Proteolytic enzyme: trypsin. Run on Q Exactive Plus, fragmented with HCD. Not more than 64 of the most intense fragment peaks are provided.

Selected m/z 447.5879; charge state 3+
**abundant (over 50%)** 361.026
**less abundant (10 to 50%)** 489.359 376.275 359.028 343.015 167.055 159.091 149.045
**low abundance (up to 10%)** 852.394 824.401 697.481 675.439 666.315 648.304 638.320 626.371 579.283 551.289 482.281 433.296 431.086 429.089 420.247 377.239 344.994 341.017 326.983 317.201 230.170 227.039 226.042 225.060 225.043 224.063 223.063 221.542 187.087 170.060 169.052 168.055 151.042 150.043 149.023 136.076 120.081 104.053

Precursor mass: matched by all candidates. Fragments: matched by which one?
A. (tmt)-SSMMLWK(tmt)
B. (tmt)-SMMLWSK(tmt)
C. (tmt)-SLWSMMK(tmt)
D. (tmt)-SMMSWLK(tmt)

D, i.e. (tmt)-SMMSWLK(tmt).

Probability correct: 99%
Fragment assignments: 104.05 (immonium M), 159.09 (immonium W), 230.17 (intact tag), 317.20 (b1+), 376.28 (y1+), 420.25 (a2+), 489.36 (y2+), 551.29 (a3+), 579.28 (b3+), 638.32 (a4+), 648.30 (b4-H2O+), 666.32 (b4+), 675.44 (y3+), 824.40 (a5+), 852.39 (b5+)